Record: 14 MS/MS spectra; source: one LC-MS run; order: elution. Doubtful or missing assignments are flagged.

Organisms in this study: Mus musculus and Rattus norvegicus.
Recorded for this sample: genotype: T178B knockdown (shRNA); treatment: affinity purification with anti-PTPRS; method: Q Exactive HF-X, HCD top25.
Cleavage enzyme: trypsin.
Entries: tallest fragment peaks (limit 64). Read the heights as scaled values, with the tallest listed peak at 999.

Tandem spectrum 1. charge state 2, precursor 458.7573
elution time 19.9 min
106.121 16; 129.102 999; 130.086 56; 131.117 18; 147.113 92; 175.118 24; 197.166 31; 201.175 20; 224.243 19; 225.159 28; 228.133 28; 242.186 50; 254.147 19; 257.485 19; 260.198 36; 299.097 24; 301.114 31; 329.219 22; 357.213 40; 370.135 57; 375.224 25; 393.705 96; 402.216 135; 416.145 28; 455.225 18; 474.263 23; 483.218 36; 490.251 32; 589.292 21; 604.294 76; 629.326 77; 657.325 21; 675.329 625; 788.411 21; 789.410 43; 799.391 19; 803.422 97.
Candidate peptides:
- LKANDS(fo)LK, 0.90
Matched intensity: 83%
Annotation: 129.10 [y1-H2O], 130.09 [y1-NH3], 147.11 [y1], 225.16 [b2-NH3], 242.19 [b2], 260.20 [y2], 301.11 [AND internal], 357.21 [y3-H2O], 375.22 [y3], 393.71 [y7-NH3^2], 402.22 [y7^2], 490.25 [y4], 604.29 [y5], 629.33 [a6], 657.33 [b6], 675.33 [y6], 803.42 [y7]

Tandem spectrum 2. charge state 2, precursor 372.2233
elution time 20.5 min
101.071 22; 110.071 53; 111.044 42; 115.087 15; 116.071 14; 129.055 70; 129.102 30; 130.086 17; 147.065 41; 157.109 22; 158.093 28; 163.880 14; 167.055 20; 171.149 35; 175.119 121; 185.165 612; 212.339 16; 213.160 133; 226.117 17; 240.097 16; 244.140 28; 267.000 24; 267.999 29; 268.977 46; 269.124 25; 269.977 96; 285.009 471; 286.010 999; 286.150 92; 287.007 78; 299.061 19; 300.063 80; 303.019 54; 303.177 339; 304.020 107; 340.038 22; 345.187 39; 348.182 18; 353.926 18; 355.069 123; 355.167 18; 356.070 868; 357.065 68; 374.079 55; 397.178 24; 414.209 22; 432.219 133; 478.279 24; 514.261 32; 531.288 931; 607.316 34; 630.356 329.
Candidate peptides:
- LVVTSS(-h2o)R, 0.60
- LVVT(-h2o)SSR, 0.15
- LVVTS(-h2o)SR, 0.10
Annotation, assuming the first: 157.11 [y1-H2O], 158.09 [y1-NH3], 175.12 [y1], 185.17 [a2], 213.16 [b2], 244.14 [y2], 414.21 [y4-H2O], 432.22 [y4], 514.26 [y5-NH3], 531.29 [y5], 630.36 [y6]

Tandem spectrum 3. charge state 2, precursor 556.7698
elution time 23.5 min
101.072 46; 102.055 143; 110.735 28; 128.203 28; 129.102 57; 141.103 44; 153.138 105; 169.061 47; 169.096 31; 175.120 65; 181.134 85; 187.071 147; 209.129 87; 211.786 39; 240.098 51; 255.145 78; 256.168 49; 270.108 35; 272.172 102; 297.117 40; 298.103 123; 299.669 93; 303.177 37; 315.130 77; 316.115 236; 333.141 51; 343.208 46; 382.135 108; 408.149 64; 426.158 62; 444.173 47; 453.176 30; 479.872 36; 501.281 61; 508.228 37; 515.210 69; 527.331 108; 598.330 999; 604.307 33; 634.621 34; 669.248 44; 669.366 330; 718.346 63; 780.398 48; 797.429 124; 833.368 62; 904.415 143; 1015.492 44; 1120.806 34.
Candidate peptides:
- (fo)-TGEQAPASAPR, 0.75
- T(fo)GEQAPASAPR, 0.05
Annotation, assuming the first: 101.07 [imm. Q], 102.06 [a1], 141.10 [AP-CO internal], 169.06 [b2-H2O], 169.10 [AP internal], 175.12 [y1], 187.07 [b2], 255.15 [y2-NH3], 272.17 [y2], 297.12 [GEQ-H2O internal], 298.10 [b3-H2O], 299.67 [y6^2], 315.13 [GEQ internal], 316.12 [b3], 343.21 [y3], 426.16 [b4-H2O], 444.17 [b4], 501.28 [y5], 515.21 [b5], 598.33 [y6], 669.37 [y7], 780.40 [y8-NH3], 797.43 [y8]

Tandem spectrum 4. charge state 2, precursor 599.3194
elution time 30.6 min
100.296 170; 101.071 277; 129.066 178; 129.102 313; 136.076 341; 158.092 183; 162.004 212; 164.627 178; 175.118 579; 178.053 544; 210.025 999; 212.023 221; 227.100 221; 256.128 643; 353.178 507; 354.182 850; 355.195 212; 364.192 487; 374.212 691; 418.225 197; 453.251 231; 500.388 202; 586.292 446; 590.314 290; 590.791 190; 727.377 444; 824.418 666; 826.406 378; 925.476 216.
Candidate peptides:
- (fo)-VQVTRPDQAR, 0.90
Matched intensity: 41%
Annotation: 101.07 [imm. Q], 158.09 [y1-NH3], 175.12 [y1], 256.13 [b2], 355.20 [b3], 374.21 [y3], 586.29 [y5], 590.31 [prec-H2O^2], 824.42 [b7], 826.41 [y7-NH3], 925.48 [y8-NH3]

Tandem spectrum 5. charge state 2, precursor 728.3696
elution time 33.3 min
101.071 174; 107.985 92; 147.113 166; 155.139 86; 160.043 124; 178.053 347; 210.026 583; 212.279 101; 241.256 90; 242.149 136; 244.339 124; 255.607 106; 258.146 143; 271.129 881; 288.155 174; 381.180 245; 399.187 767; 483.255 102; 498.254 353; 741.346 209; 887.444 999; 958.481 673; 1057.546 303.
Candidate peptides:
- (fo)-ELQVAPKEEQEK, 0.40
Annotation: 101.07 [imm. Q], 147.11 [y1], 242.15 [LQ internal], 258.15 [y2-H2O], 271.13 [b2], 381.18 [b3-H2O], 399.19 [b3], 498.25 [b4], 887.44 [y7], 958.48 [y8], 1057.55 [y9]

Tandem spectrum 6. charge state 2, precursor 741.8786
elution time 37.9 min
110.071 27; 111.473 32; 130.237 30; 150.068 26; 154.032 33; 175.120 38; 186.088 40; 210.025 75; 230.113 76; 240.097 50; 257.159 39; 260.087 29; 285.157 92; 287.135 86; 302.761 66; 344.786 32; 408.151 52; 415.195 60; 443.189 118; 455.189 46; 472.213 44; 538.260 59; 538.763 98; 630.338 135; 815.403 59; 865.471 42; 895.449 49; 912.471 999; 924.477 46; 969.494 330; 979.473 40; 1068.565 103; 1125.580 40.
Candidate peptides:
- (cam)-TQQGVPGQPMNLR, 0.70
Annotation: 175.12 [y1], 186.09 [QG internal], 285.16 [QGV internal], 287.14 [b2], 415.20 [b3], 455.19 [b4-NH3], 472.21 [b4], 630.34 [y5], 895.45 [y8-NH3], 912.47 [y8], 1068.57 [y10]

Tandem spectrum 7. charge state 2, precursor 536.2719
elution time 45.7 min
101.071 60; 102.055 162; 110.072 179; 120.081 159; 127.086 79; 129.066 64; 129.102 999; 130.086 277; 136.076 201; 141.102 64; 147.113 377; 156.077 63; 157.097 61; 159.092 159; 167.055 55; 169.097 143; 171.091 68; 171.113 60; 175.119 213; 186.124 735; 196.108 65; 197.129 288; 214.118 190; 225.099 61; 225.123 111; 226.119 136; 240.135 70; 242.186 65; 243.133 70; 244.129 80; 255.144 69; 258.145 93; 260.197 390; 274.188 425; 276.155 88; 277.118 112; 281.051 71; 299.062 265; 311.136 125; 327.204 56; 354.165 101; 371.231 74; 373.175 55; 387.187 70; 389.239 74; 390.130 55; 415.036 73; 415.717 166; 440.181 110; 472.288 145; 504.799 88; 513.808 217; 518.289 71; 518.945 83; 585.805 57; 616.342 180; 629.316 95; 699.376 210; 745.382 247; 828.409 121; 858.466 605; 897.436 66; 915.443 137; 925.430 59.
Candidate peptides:
- (fo)-KSEYFELK, 0.80
- K(fo)SEYFELK, 0.10
Annotation, assuming the first: 102.06 [imm. E], 120.08 [imm. F], 129.10 [a1], 130.09 [y1-NH3], 136.08 [imm. Y], 147.11 [y1], 157.10 [b1], 226.12 [b2-H2O], 242.19 [y2-H2O], 244.13 [b2], 260.20 [y2], 371.23 [y3-H2O], 373.18 [b3], 389.24 [y3], 440.18 [EYF internal], 699.38 [y5], 828.41 [y6], 897.44 [y7-H2O], 915.44 [y7], 925.43 [b7]

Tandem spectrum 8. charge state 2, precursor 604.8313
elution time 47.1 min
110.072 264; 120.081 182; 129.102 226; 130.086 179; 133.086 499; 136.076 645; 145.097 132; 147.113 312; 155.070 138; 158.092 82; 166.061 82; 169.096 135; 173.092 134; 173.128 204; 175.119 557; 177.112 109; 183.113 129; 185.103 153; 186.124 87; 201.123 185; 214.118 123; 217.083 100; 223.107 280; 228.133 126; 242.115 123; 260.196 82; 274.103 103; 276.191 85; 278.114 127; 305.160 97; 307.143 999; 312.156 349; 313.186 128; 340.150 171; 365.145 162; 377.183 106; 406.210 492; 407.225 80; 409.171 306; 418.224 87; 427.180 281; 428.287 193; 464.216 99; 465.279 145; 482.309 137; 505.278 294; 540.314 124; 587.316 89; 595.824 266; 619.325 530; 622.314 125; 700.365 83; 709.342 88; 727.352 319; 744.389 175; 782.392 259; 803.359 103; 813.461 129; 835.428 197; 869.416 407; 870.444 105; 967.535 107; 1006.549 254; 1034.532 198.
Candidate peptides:
- (fo)-RGPGPFSPPLR, 0.80
Annotation: 120.08 [imm. F], 158.09 [y1-NH3], 175.12 [y1], 185.10 [b1], 465.28 [y4-NH3], 482.31 [y4], 595.82 [prec-H2O^2], 622.31 [b6-H2O], 709.34 [b7-H2O], 727.35 [b7], 813.46 [y7], 967.54 [y9], 1006.55 [y10-H2O], 1034.53 [b10]

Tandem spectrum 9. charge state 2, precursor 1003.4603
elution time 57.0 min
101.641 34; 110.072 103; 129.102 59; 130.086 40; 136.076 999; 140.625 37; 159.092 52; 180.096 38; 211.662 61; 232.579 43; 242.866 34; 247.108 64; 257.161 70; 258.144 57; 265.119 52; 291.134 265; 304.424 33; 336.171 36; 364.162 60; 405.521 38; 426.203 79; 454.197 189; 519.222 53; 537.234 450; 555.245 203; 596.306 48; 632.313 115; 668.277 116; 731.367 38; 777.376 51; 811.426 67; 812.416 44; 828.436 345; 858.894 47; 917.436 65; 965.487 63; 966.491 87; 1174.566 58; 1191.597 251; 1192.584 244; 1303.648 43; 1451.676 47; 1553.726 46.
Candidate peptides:
- (fo)-VYYTMEPEHPVGNWQK, 0.40
Annotation: 110.07 [imm. H], 129.10 [y1-H2O], 130.09 [y1-NH3], 136.08 [imm. Y], 159.09 [imm. W], 247.11 [YT-H2O internal], 257.16 [y2-H2O], 258.14 [y2-NH3], 265.12 [YT internal], 291.13 [b2], 364.16 [PEH internal], 426.20 [a3], 454.20 [b3], 537.23 [b4-H2O], 555.25 [b4], 596.31 [y10^2], 632.31 [y5], 668.28 [b5-H2O], 828.44 [y7], 965.49 [y8], 1174.57 [y10-NH3], 1191.60 [y10], 1451.68 [y12]

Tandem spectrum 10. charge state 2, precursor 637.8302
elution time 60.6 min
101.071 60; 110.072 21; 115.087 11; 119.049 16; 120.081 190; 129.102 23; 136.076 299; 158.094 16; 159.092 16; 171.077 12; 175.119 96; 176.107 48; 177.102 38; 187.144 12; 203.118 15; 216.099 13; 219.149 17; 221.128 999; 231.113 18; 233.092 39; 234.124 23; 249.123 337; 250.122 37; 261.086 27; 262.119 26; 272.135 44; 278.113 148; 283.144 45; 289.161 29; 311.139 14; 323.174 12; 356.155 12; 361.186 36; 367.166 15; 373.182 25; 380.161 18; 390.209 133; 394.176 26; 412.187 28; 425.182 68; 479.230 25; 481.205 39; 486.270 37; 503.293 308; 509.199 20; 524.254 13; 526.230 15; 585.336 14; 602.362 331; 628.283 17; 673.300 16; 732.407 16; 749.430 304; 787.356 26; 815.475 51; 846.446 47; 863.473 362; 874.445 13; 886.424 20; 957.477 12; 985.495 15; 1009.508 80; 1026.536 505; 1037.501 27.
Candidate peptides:
- TFYNFVLTNR, 0.99
Matched intensity: 87%
Annotation: 120.08 [imm. F], 136.08 [imm. Y], 158.09 [y1-NH3], 175.12 [y1], 216.10 [TN internal], 221.13 [a2], 231.11 [b2-H2O], 234.12 [NF-CO internal], 249.12 [b2], 262.12 [NF internal], 272.14 [y2-NH3], 278.11 [YN internal], 283.14 [FY-CO internal], 289.16 [y2], 311.14 [FY internal], 361.19 [NFV internal], 373.18 [y3-NH3], 390.21 [y3], 394.18 [b3-H2O], 412.19 [b3], 425.18 [FYN internal], 486.27 [y4-NH3], 503.29 [y4], 509.20 [b4-NH3], 524.25 [YNFV internal], 526.23 [b4], 585.34 [y5-NH3], 602.36 [y5], 673.30 [b5], 732.41 [y6-NH3], 749.43 [y6], 846.45 [y7-NH3], 863.47 [y7], 1009.51 [y8-NH3], 1026.54 [y8]

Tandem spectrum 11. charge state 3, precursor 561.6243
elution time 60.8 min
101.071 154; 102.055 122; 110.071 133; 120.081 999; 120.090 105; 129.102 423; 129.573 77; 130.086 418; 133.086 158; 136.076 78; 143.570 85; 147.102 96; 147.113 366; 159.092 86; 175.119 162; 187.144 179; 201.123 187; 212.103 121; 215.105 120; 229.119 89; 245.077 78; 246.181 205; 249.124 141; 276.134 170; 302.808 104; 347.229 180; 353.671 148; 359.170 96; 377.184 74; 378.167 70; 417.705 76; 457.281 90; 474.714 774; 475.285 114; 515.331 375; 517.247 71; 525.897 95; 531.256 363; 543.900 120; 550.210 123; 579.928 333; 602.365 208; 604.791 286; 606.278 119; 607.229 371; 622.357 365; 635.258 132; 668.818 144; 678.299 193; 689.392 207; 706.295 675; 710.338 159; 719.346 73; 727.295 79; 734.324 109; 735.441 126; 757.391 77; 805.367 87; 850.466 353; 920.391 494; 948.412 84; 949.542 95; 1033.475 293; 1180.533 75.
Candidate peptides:
- M(ox)RYE(-h2o)GVVDIFQTVK, 0.85
Matched intensity: 53%
Annotation: 101.07 [imm. Q], 120.08 [imm. F], 129.10 [y1-H2O], 130.09 [y1-NH3], 136.08 [imm. Y], 143.57 [b2-H2O^2], 147.11 [y1], 201.12 [TV internal], 229.12 [DI internal], 246.18 [y2], 276.13 [FQ internal], 347.23 [y3], 359.17 [FQT-H2O internal], 377.18 [FQT internal], 457.28 [y4-H2O], 474.71 [b8^2], 475.29 [y4], 531.26 [b9^2], 604.79 [b10^2], 622.36 [y5], 635.26 [b5], 668.82 [b11^2], 710.34 [b12-H2O^2], 719.35 [b12^2], 734.32 [b6], 735.44 [y6], 850.47 [y7], 948.41 [b8], 949.54 [y8]

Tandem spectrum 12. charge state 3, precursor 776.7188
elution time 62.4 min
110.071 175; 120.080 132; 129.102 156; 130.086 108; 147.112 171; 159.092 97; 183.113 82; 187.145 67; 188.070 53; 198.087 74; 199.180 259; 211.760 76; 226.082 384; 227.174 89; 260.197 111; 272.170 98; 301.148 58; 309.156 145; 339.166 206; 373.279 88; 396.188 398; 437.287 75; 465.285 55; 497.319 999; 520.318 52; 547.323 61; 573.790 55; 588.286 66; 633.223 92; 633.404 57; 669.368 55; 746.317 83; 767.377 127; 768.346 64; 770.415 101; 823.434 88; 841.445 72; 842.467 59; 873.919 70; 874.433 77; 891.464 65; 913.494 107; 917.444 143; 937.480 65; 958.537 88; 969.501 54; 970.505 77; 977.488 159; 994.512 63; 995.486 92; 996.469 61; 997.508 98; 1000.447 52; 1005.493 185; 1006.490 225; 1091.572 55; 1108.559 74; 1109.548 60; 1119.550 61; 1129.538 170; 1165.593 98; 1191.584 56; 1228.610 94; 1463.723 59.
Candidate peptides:
- D(-h2o)QIGVSGGVASFVC(cam)QATGDPKPR, 0.90
Matched intensity: 44%
Annotation: 120.08 [imm. F], 198.09 [a2], 226.08 [b2], 272.17 [y2], 301.15 [QAT internal], 339.17 [b3], 396.19 [b4], 497.32 [y4], 669.37 [y6], 767.38 [y14^2], 770.42 [y7], 823.43 [y8-H2O], 841.45 [y8], 917.44 [y18^2], 969.50 [y9], 995.49 [y20^2], 1129.54 [y10], 1228.61 [y11]

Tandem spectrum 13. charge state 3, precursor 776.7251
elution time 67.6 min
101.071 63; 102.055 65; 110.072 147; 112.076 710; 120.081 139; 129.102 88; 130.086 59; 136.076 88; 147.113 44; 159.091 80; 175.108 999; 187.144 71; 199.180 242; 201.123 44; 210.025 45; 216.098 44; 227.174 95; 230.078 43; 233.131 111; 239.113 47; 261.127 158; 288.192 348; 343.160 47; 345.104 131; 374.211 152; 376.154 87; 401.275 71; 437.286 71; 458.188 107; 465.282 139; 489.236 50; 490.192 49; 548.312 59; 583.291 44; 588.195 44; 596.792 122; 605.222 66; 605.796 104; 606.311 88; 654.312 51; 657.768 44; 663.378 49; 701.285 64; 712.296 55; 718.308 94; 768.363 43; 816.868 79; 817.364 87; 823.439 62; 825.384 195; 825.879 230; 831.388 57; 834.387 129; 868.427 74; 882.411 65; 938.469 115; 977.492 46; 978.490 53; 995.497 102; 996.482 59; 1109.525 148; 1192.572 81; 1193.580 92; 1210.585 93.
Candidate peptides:
- KPC(cam)AAEPALGAGSLTAEPTDSRK at M+1, 0.50
Annotation: 102.06 [imm. E], 129.10 [y1-H2O], 130.09 [y1-NH3], 147.11 [y1], 596.79 [b13-H2O^2], 605.80 [b13^2], 606.31 [y5], 825.38 [b8], 938.47 [b9], 977.49 [b10-H2O], 978.49 [b10-H2O 13C], 995.50 [b10], 1192.57 [b13-H2O], 1193.58 [b13-H2O 13C], 1210.59 [b13]

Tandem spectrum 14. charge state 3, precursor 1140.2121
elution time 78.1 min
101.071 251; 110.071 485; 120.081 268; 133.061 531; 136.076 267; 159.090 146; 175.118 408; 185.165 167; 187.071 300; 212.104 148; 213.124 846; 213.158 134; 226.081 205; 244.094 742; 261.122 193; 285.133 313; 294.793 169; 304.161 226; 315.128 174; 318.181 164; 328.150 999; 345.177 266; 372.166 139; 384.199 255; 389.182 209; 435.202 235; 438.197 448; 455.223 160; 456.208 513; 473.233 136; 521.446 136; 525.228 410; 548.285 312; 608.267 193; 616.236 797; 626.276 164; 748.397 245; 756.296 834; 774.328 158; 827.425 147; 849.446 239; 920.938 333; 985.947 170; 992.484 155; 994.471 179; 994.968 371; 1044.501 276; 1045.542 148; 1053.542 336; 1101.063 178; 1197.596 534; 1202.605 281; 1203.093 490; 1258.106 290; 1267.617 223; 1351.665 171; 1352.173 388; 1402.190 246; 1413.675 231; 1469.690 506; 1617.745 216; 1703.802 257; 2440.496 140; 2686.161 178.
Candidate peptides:
- (fo)-LADQC(cam)TGLQGFLVFHSFGGGTGSGFTSLLMER, 0.90
Matched intensity: 71%
Annotation: 101.07 [imm. Q], 110.07 [imm. H], 120.08 [imm. F], 175.12 [y1], 185.17 [LV-CO internal], 187.07 [AD internal], 213.12 [b2], 213.16 [LV internal], 244.09 [DQ internal], 285.13 [FH internal], 304.16 [y2], 315.13 [ADQ internal], 318.18 [GFL internal], 328.15 [b3], 372.17 [FHS internal], 384.20 [VFH internal], 435.20 [y3], 438.20 [b4-H2O], 456.21 [b4], 548.29 [y4], 616.24 [b5], 748.40 [y6], 756.30 [b7-H2O], 849.45 [y7], 920.94 [y18^2], 985.95 [y19-NH3^2], 994.47 [y19^2], 994.97 [b18-H2O^2], 1053.54 [y9], 1197.60 [y11], 1202.61 [y23^2], 1258.11 [y24-NH3^2], 1351.67 [y26^2], 1352.17 [y26^2 13C], 1402.19 [y27^2], 1413.68 [b13-H2O], 1469.69 [y15], 1703.80 [y17]